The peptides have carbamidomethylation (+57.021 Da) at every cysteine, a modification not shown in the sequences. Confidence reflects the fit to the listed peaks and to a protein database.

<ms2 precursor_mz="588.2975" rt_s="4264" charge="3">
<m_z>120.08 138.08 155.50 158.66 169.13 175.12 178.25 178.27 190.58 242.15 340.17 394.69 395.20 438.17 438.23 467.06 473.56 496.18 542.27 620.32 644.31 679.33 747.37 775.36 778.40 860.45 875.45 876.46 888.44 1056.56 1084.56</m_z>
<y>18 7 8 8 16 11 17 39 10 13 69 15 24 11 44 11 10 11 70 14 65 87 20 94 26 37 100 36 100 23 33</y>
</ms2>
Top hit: (carb)-ARPEFMLPVHFYGR
Chance of being right: 65%
Identified fragments:
y1: 175.12
y3: 395.20
y4: 542.27
y5: 679.33
y5^2: 340.17
y6: 778.40
y7: 875.45
y7^2: 438.23
b5: 644.31
b6: 775.36
b7: 888.44
b9: 1084.56
a7: 860.45
a9: 1056.56
imm(F): 120.08

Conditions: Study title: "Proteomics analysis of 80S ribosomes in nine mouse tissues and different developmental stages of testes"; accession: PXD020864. Species sampled: Mus musculus. The study profiles the protein composition of 80S monosomes purified from nine adult mouse tissues to look for tissue-specific ribosome heterogeneity. It also profiles testes at 1, 2, 3 and 4 weeks after birth to follow ribosome composition during testis development. Experimental condition: material: liver; time: adult; extract: 80S ribosome (monosome) proteins. Digestion protease: trypsin. Instrument: Orbitrap Fusion Lumos, HCD.